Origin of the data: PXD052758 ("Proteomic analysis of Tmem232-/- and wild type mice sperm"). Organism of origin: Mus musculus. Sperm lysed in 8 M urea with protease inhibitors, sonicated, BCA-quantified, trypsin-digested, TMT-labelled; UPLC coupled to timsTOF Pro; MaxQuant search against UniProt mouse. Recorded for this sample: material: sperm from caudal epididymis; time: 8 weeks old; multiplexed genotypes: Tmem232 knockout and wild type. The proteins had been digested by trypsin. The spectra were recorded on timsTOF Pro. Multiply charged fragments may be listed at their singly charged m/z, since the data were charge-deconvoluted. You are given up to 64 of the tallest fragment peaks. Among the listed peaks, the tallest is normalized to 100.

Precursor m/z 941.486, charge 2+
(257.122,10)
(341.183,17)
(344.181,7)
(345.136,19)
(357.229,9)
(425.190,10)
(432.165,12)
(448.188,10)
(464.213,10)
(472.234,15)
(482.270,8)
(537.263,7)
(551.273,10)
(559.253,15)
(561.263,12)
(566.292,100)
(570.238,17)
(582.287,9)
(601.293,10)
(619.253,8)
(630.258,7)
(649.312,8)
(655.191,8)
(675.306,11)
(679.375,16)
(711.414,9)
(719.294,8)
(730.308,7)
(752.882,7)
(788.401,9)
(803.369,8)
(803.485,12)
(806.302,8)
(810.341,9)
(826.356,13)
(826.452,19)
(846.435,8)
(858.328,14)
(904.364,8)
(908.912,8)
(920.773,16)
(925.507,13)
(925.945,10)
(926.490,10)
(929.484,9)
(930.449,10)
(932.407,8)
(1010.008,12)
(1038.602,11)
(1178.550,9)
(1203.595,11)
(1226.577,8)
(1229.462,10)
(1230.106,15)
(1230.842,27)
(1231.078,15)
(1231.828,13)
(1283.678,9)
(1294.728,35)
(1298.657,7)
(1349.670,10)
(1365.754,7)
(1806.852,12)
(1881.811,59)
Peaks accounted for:
b3	257.122
y3	341.183
internal LTE	344.181
y5	566.292
b6-H2O	582.287
y6	679.375
b8-H2O	826.356
y7	826.452
y8	925.507
y9	1038.602
b11	1203.595
b12-H2O	1298.657
Plausible peptides:
1. AQGLTEEDIVFLPQPD(-h2o)K | speculative
Observed mass: 1880.957 Da